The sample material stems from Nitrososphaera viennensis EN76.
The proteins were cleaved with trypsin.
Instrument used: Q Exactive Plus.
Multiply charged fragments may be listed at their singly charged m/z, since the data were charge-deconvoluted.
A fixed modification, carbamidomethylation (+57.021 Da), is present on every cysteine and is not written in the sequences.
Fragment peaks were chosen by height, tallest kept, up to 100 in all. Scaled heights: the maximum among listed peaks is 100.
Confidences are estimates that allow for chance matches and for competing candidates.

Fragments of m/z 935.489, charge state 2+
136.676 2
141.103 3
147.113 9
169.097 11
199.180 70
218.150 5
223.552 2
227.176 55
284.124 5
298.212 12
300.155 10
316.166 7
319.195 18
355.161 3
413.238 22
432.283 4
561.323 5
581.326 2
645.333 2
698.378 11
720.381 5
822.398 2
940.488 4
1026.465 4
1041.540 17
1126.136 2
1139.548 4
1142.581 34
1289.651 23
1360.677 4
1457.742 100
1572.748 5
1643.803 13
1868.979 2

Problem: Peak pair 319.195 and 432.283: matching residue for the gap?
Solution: The residue matching the gap of 113.088 is leucine or isoleucine (L/I), residue mass 113.084.

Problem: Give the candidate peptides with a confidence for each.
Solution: IIADPAFTTNQHEITAK
Conf.: very strong

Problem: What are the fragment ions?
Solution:
147.113	y1 +K
218.150	y2 +A
319.195	y3 +T
432.283	y4 +I
561.323	y5 +E
698.378	y6 +H
940.488	y8 +NQ
1041.540	y9 +T
1142.581	y10 +T
1289.651	y11 +F
645.333	y11 2+
1360.677	y12 +A
1457.742	y13 +P
1572.748	y14 +D
1643.803	y15 +A
822.398	y15 2+
227.176	b2 +II
298.212	b3 +A
413.238	b4 +D
581.326	b6 +PA
720.381	y13-H2O 2+
199.180	a2
141.103	int(PA-CO)
169.097	int(PA)
284.124	int(ADP)
300.155	int(IAD)
316.166	int(PAF)
355.161	int(ADPA)